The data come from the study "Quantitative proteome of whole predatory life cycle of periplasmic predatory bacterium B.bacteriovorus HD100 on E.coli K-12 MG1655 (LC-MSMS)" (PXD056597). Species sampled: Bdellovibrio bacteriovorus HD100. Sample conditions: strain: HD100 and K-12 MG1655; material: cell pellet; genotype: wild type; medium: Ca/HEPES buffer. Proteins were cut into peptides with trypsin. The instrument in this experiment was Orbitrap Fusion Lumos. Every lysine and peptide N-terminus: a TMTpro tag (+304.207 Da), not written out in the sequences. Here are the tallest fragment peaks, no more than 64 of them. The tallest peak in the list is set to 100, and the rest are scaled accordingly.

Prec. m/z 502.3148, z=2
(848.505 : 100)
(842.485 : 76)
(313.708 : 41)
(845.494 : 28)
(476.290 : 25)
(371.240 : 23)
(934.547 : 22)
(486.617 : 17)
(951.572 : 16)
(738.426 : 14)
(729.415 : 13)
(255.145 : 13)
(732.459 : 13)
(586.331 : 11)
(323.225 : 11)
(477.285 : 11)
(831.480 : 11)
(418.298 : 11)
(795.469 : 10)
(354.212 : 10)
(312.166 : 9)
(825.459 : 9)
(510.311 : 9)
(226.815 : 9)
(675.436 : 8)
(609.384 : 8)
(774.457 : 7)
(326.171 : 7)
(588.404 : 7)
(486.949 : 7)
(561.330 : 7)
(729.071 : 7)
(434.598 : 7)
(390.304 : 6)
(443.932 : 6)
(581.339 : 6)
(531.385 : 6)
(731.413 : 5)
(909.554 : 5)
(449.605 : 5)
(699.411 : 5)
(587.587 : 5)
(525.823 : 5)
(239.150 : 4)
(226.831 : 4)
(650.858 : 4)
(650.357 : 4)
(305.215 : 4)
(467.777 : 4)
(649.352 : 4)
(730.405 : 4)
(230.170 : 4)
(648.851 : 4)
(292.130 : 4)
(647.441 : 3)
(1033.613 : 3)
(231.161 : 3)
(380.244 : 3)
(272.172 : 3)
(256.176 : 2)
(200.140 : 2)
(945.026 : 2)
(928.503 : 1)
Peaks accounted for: y2+ at 272.172 | y6+ at 586.331 | b1+ at 418.298 | b2+ at 531.385 | b3+ at 588.404 | b4+ at 675.436 | b5+ at 732.459 | y2-NH3+ at 255.145 | y3-NH3+ at 312.166 | a1+ at 390.304 | a4+ at 647.441 | whole tag at 305.215
First choice: LLGSGPR
Posterior probability: 90%
Other candidates: none
Modified residues: only the fixed ones
Formula: C38[13C]7H79N11[15N]2O12
Monoisotopic mass: 1002.6147 Da
Stretches of unproven order: P6-R7